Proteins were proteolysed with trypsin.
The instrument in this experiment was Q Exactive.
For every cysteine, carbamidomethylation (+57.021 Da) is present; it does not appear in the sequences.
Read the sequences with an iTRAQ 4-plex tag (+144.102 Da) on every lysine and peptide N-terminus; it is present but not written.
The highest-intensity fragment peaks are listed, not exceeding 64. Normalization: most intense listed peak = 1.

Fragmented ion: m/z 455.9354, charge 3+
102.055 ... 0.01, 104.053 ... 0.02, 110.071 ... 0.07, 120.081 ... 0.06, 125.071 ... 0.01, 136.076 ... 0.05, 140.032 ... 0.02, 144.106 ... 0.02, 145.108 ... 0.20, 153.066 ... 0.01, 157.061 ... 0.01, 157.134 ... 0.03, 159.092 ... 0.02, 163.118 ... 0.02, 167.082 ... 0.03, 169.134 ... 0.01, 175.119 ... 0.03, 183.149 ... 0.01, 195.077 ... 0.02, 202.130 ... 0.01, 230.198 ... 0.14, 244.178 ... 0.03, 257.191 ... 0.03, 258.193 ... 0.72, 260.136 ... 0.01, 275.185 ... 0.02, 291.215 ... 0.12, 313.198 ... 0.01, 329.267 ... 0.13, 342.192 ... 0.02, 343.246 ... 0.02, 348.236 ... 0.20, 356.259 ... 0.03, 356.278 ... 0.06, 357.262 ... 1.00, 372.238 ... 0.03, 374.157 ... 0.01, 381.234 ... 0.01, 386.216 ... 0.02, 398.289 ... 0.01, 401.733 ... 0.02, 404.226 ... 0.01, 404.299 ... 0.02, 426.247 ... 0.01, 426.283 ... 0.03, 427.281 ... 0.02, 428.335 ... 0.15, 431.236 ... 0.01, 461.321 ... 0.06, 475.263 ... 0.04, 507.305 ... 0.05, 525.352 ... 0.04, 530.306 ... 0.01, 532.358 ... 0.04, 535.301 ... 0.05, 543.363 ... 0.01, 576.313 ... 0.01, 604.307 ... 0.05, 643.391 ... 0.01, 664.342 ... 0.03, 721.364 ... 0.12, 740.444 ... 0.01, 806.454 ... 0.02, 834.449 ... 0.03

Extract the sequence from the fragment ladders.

Precursor record: m/z 455.9354 | charge 3+ | neutral mass 1364.784 Da.

y ladder as read from the C-terminus, with water plus a proton (19.018) as the base:
y1 291.215: +272.197 = K(+144.10)
y2 348.236: +57.021 = G
y3 461.321: +113.085 = L/I
y4 532.358: +71.037 = A
Last y -> MH+ (whole peptide): 833.43 = an unresolved gap

We read the b series from the N-terminus, starting from a proton (1.007):
b1 258.193: +257.186 = L/I with the terminal +144.10
b2 372.238: +114.045 = N
b3 535.301: +163.063 = Y
b4 664.342: +129.041 = E
b5 721.364: +57.022 = G
b6 834.449: +113.085 = L/I

The peptide matched here is LNYEGLAIGK; its mass is calculated as 1364.791 Da. The ladders do not distinguish L from I.

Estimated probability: 0.99
Interpreted peaks: {"258.193": "b1", "348.236": "y2", "145.108": "cleaved tag", "230.198": "a1", "291.215": "y1", "721.364": "b5", "461.321": "y3", "535.301": "b3", "136.076": "Y immonium", "507.305": "a3", "532.358": "y4", "372.238": "b2", "664.342": "b4", "834.449": "b6", "806.454": "a6", "102.055": "E immonium"}